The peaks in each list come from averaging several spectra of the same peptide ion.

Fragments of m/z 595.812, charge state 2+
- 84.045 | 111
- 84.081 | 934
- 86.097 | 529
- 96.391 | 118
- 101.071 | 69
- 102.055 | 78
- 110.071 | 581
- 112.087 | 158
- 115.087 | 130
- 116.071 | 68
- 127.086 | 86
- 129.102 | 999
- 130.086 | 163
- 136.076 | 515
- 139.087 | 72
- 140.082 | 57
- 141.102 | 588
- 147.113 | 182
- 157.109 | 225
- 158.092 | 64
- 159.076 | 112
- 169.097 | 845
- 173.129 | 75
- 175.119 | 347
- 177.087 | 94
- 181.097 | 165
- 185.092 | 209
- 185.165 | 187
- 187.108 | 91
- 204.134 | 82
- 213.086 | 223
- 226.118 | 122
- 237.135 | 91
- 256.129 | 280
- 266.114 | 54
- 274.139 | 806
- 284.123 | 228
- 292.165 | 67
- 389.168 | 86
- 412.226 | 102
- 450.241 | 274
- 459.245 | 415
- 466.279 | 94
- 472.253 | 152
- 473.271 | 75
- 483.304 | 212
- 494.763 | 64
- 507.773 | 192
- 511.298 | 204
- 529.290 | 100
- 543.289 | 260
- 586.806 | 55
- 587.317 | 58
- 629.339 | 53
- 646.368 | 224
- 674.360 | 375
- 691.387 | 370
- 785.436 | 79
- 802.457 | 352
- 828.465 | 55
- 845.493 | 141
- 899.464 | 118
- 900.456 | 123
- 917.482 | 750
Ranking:
* RPASVYKDPAS (secure, 99%)
Theoretical neutral mass: 1189.6091 Da
Explained intensity: 48%
Backbone bonds with an ion: 7 of 10
Labelled peaks:
- 84.045 | 111 ?
- 84.081 | 934 imm(K-NH3)
- 86.097 | 529 ?
- 96.391 | 118 ?
- 101.071 | 69 ?
- 102.055 | 78 ?
- 110.071 | 581 ?
- 112.087 | 158 imm(R-NH3)
- 115.087 | 130 ?
- 116.071 | 68 ?
- 127.086 | 86 ?
- 129.102 | 999 ?
- 130.086 | 163 ?
- 136.076 | 515 imm(Y)
- 139.087 | 72 ?
- 140.082 | 57 ?
- 141.102 | 588 ?
- 147.113 | 182 ?
- 157.109 | 225 ?
- 158.092 | 64 ?
- 159.076 | 112 y2-H2O
- 169.097 | 845 ?
- 173.129 | 75 ?
- 175.119 | 347 ?
- 177.087 | 94 y2
- 181.097 | 165 ?
- 185.092 | 209 ?
- 185.165 | 187 ?
- 187.108 | 91 ?
- 204.134 | 82 ?
- 213.086 | 223 ?
- 226.118 | 122 ?
- 237.135 | 91 b2-NH3
- 256.129 | 280 y3-H2O
- 266.114 | 54 ?
- 274.139 | 806 y3
- 284.123 | 228 internal DPA
- 292.165 | 67 ?
- 389.168 | 86 y4
- 412.226 | 102 b4
- 450.241 | 274 b8-H2O 2+
- 459.245 | 415 b8 2+
- 466.279 | 94 ?
- 472.253 | 152 ?
- 473.271 | 75 ?
- 483.304 | 212 a5
- 494.763 | 64 ?
- 507.773 | 192 b9 2+
- 511.298 | 204 b5
- 529.290 | 100 ?
- 543.289 | 260 b10 2+
- 586.806 | 55 p-H2O 2+
- 587.317 | 58 p-H2O 2+ isotope
- 629.339 | 53 ?
- 646.368 | 224 a6
- 674.360 | 375 b6
- 691.387 | 370 ?
- 785.436 | 79 b7-NH3
- 802.457 | 352 b7
- 828.465 | 55 ?
- 845.493 | 141 ?
- 899.464 | 118 b8-H2O
- 900.456 | 123 b8-NH3
- 917.482 | 750 b8

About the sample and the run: The biological source of the sample is Escherichia coli. Acquired with HCD fragmentation.